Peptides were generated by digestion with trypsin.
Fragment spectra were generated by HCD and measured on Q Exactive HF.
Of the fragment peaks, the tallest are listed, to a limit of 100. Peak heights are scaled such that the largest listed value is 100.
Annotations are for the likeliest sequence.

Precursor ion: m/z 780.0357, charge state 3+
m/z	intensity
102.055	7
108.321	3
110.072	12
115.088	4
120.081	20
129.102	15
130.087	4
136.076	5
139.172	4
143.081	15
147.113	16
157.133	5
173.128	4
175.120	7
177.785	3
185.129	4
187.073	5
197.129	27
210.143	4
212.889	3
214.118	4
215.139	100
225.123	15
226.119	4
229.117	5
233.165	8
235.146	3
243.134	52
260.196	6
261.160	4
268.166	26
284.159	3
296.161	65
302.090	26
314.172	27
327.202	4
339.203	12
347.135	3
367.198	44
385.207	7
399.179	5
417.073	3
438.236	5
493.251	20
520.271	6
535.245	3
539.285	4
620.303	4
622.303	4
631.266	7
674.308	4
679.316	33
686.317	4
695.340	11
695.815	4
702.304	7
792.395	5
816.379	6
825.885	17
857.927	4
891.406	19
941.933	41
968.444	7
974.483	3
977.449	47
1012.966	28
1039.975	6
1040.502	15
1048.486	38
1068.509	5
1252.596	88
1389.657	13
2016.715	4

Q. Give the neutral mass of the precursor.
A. 2337.085 Da, found by subtracting 1.00728 from the m/z and multiplying the difference by 3.

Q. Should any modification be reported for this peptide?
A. No, none.

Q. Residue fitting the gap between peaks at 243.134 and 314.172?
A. That is a gap of 71.038, so it matches alanine (A) (residue mass 71.037).

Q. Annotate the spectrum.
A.
* 175.120 = y1
* 493.251 = y5
* 679.316 = y7
* 792.395 = y8
* 1252.596 = y12
* 1389.657 = y13
* 825.885 = y15++
* 891.406 = y16++
* 941.933 = y17++
* 977.449 = y18++
* 1012.966 = y19++
* 1048.486 = y20++
* 243.134 = b2
* 314.172 = b3
* 385.207 = b4
* 968.444 = y18-H2O++
* 1039.975 = y20-NH3++
* 225.123 = b2-H2O
* 296.161 = b3-H2O
* 367.198 = b4-H2O
* 438.236 = b5-H2O
* 539.285 = b6-H2O
* 535.245 = b10-NH3++
* 102.055 = a1
* 215.139 = a2
* 115.088 = AA-CO internal
* 143.081 = AA internal
* 157.133 = LA-CO internal
* 185.129 = LA internal
* 187.073 = GE internal
* 214.118 = AAA internal
* 233.165 = FL-CO internal
* 261.160 = FL internal
* 327.202 = LAAA internal
* 399.179 = NFH internal
* 110.072 = Imm-H
* 120.081 = Imm-F

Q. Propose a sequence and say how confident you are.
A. ELAAATMNFHPDTFLGEGGFGR (almost certain, 99%)